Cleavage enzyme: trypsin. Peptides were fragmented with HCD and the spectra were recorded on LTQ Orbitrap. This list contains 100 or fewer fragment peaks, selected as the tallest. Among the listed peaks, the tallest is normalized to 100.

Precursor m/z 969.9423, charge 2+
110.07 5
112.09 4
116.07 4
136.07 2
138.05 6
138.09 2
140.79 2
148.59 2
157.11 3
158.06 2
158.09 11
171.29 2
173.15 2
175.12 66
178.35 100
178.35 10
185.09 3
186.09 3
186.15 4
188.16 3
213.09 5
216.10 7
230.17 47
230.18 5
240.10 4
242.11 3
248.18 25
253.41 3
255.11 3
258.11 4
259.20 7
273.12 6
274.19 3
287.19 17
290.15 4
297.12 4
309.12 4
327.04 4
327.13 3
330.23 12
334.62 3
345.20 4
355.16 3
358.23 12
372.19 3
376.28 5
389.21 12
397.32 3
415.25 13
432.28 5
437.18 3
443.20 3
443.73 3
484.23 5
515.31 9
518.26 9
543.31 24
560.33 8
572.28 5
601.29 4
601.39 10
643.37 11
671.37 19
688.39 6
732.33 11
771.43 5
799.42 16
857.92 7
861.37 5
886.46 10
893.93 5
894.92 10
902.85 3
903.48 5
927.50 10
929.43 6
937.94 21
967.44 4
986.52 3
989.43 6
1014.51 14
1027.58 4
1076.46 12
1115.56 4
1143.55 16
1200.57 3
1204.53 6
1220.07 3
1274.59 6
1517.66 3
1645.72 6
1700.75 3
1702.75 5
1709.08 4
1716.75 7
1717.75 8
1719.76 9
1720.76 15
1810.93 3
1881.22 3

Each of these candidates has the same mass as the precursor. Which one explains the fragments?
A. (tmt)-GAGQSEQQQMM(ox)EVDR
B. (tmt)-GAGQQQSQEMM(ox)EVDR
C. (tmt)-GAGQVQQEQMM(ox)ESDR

The answer is B.

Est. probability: 85%
Alternative assignments: (tmt)-GAGQQQSQEM(ox)MEVDR (15%)
Peak identities for the first candidate:
112.09 imm. R-NH3
157.11 y1-H2O
158.09 y1-NH3
175.12 y1
230.17 intact tag
259.20 a1
273.12 y2-NH3
287.19 b1
290.15 y2
330.23 a2
358.23 b2
372.19 y3-NH3
389.21 y3
415.25 b3
515.31 a4
518.26 y4
543.31 b4
601.29 y5-CH4SO
643.37 a5
671.37 b5
732.33 y6-CH4SO
771.43 a6
799.42 b6
861.37 y7-CH4SO
886.46 b7
937.94 prec-CH4SO^2
986.52 a8
989.43 y8-CH4SO
1014.51 b8
1076.46 y9-CH4SO
1115.56 a9
1143.55 b9
1204.53 y10-CH4SO
1274.59 b10
1517.66 y13-CH4SO